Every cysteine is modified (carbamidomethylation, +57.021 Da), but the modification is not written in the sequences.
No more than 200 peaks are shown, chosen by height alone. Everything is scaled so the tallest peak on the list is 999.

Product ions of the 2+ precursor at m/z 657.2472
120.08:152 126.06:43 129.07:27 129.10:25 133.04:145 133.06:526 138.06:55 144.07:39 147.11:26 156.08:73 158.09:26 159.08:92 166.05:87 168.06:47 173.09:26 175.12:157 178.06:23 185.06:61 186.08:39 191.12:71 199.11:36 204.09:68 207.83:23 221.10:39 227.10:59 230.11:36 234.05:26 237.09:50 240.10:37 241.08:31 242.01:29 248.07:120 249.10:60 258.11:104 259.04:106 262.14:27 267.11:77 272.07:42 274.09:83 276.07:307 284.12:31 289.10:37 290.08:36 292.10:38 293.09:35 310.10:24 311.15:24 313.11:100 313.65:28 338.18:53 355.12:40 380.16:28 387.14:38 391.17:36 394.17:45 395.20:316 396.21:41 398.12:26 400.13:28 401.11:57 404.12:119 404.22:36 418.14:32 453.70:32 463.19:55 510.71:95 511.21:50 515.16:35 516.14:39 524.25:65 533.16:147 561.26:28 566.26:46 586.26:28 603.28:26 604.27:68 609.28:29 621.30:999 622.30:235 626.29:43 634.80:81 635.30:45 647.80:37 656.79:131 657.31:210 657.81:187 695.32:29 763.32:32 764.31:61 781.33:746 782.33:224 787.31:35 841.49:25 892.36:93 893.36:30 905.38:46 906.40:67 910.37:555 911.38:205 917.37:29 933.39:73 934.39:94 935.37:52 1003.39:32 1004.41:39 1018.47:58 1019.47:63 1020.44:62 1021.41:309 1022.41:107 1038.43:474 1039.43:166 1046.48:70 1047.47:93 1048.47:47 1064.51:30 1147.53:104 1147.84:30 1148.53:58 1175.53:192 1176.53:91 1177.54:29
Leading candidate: DCQECPEGYR 0.99
Mods: only the fixed ones | Molecular formula: C51H76N16O21S2 | Calculated monoisotopic mass: 1312.4812 Da | Share of listed intensity explained: 57% | Bond coverage: 8 of 9 | From protein: Filamin-A (FLNA, P21333) | Residues: 2475-2484 | Organism: Homo sapiens | Residues whose order the peaks leave open: D1-C2
Annotation: 621.30: y5; 781.33: y6; 910.37: y7; 1038.43: y8; 395.20: y3; 1021.41: y8-NH3; 276.07: b2; 622.30: y5 iso1; 782.33: y6 iso1; 911.38: y7 iso1; 1039.43: y8 iso1; 175.12: y1; 533.16: b4; 133.04: imm. C(cam); 248.07: a2; 404.12: b3; 1022.41: y8-NH3 iso1; 258.11: int QE; 510.71: y8-H2O^2+; 892.36: y7-H2O; 604.27: y5-NH3; 524.25: y4; 764.31: y6-NH3; 227.10: int PE; 338.18: y2; 511.21: y8-H2O^2+ iso1; 272.07: int EC-H2O; 396.21: y3 iso1; 516.14: b4-NH3; 240.10: int QE-H2O; 289.10: int CQ; 290.08: int EC; 199.11: int PE-CO; 230.11: int QE-CO; 391.17: y6^2+; 515.16: b4-H2O; 763.32: y6-H2O; 418.14: int CQE; 284.12: int PEG; 893.36: y7-H2O iso1; 400.13: int CQE-H2O; 603.28: y5-H2O; 158.09: y1-NH3; 311.15: y5^2+

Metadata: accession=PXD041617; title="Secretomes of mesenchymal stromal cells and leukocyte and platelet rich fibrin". The analysed material came from Homo sapiens. Protease for the digest: trypsin. Which instrument and fragmentation? LTQ Orbitrap Elite and HCD.